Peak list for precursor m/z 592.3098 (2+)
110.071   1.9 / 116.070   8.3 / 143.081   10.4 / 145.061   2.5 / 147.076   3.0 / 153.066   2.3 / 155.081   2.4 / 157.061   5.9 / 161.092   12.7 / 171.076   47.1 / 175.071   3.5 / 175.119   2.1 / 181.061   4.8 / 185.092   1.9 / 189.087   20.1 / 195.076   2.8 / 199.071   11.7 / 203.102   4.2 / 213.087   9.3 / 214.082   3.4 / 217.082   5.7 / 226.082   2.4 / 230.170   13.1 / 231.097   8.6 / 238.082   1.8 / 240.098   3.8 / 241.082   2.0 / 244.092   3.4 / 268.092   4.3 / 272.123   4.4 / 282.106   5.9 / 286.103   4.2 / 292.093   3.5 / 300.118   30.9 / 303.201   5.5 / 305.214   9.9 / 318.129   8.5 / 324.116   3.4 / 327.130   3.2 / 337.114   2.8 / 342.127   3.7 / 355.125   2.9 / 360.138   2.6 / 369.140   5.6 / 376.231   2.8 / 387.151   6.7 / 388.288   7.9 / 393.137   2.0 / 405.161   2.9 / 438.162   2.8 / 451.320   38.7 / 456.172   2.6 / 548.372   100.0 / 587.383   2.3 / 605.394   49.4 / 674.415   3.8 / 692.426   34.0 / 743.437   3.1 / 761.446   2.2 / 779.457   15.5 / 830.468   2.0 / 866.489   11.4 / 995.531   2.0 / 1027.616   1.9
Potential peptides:
* STESSSGPK[TMTpro] (confidence 0.99)
Modified residues: a TMTpro tag on K9
Monoisotopic mass: 1182.6053 Da
Precursor error: -0.2 ppm
Matched intensity: 76%
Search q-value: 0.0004
Order taken from the database: S1-T2
Fragment ions:
y2	548.37
y3	605.39
b2-H2O	171.08
y1	451.32
y4	692.43
b3-H2O	300.12
b2	189.09
y5	779.46
a2	161.09
ES-H2O internal	199.07
y6	866.49
intact tag	305.21
TE-H2O internal	213.09
TE internal	231.10
b3	318.13
b4-H2O	387.15
SS-H2O internal	157.06
ES internal	217.08
TE-CO internal	203.10
y4-H2O	674.42
SS internal	175.07
SS-CO internal	147.08
b4	405.16
SG internal	145.06
GP internal	155.08
y3-H2O	587.38
y5-H2O	761.45
y7	995.53

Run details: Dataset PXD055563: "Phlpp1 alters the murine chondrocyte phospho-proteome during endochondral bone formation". Sample from Mus musculus. Experimental condition: material: chondrocytes; extract: total protein (unenriched); fraction: 09. For digestion, trypsin was used. Source instrument: Orbitrap Fusion Lumos.